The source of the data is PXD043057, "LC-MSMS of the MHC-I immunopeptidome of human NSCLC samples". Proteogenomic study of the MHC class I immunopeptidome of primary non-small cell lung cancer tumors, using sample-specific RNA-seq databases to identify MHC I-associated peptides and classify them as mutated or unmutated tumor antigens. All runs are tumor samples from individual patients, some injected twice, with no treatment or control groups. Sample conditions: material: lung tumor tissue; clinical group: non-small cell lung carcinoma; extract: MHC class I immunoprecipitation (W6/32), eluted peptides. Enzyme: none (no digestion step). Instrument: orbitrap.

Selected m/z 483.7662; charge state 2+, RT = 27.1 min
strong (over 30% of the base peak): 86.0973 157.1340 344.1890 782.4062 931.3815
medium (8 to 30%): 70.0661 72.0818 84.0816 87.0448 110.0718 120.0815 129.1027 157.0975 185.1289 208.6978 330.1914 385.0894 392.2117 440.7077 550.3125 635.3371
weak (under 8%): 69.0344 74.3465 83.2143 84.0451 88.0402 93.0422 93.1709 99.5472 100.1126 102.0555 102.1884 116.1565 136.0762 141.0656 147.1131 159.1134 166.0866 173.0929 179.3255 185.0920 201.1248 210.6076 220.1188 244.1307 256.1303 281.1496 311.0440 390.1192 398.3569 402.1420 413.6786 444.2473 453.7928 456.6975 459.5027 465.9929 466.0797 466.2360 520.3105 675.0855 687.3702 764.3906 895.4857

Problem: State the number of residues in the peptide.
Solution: 9 residues long.

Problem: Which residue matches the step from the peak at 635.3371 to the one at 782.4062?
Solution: A residue mass of 147.0684, that of phenylalanine (F), matches the observed gap of 147.0691.

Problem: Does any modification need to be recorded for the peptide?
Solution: No modification to report.

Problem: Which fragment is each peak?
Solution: y1 +K (147.1131); y4 +STG (392.2117); y5 +K (520.3105); y6 +D (635.3371); y7 +F (782.4062); y8 +I (895.4857); b2 +AI (185.1289); y1-H2O (129.1027); y7-H2O (764.3906); a2 (157.1340); int(DK) (244.1307); Imm-K-NH3 (84.0816); Imm-L/I (86.0973); Imm-D (88.0402); Imm-F (120.0815)

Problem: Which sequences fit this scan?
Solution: AIFDKSTGK
Confidence in the match: 99%